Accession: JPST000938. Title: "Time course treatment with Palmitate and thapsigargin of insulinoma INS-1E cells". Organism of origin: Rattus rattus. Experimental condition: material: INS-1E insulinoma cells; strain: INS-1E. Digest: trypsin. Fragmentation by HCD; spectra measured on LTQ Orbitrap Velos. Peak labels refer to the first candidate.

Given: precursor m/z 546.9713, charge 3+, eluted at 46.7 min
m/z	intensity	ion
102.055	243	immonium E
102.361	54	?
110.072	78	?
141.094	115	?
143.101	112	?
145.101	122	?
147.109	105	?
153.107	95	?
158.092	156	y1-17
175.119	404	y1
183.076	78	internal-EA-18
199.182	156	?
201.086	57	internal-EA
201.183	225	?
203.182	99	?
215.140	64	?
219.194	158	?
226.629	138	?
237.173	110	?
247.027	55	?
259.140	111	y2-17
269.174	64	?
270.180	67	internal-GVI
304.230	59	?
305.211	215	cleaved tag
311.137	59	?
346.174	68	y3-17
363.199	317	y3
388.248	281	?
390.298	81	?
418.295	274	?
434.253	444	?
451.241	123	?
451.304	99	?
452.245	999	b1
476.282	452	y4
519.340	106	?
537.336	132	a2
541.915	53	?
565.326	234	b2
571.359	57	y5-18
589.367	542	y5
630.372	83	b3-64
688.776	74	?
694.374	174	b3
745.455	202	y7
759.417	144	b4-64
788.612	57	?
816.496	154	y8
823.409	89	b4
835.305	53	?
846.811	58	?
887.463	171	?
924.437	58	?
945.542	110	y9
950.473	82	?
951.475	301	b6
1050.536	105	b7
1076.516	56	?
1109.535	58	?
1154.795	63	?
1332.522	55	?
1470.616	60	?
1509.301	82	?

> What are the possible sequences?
{"(itraq8)-M(ox)IEEAGVIISTR": "99%"}

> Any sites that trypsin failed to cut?
No.

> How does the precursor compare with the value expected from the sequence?
The mass error is -2.7 ppm, as the calculated m/z is 546.9728.

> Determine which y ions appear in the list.
y1, y3, y4, y5, y7, y8 and y9.

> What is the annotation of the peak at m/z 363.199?
m/z 363.199 is labelled y3, which refers to the last 3 residues (STR), charge 1+.